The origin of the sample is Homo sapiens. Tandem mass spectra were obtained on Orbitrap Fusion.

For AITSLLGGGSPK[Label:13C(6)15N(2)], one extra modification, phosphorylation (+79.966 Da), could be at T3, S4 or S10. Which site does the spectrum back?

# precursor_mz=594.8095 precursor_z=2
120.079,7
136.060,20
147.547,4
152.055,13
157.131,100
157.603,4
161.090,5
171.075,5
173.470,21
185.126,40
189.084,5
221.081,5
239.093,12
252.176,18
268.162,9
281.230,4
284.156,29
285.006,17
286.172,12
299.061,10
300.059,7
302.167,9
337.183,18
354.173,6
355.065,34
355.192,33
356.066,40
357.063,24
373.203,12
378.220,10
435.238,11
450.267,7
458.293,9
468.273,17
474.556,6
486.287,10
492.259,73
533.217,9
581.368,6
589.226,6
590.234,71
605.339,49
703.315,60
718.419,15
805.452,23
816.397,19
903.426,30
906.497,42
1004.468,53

Checked against y6 at 590.234, y7 at 703.315 and y8 at 816.397: S10 fits, no fit for S4. y6 at 590.234, y7 at 703.315 and y9 at 903.426 will fit S10 but will not fit T3. The modification is on S10: AITSLLGGGS[Phospho]PK[Label:13C(6)15N(2)].

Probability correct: 99%
Peak assignments:
- a2, 157.131
- internal-TS-CO, 161.090
- internal-TS-H2O, 171.075
- b2, 185.126
- internal-TS, 189.084
- y2, 252.176
- b3-H2O, 268.162
- internal-ITS-H2O, 284.156
- b3, 286.172
- internal-ITS, 302.167
- b4-H2O, 355.192
- b4, 373.203
- y4-H3PO4, 378.220
- y5-H3PO4, 435.238
- a5, 458.293
- b5-H2O, 468.273
- b5, 486.287
- y6-H3PO4, 492.259
- y5, 533.217
- y6, 590.234
- y7-H3PO4, 605.339
- y7, 703.315
- y8-H3PO4, 718.419
- y9-H3PO4, 805.452
- y8, 816.397
- y9, 903.426
- y10-H3PO4, 906.497
- y10, 1004.468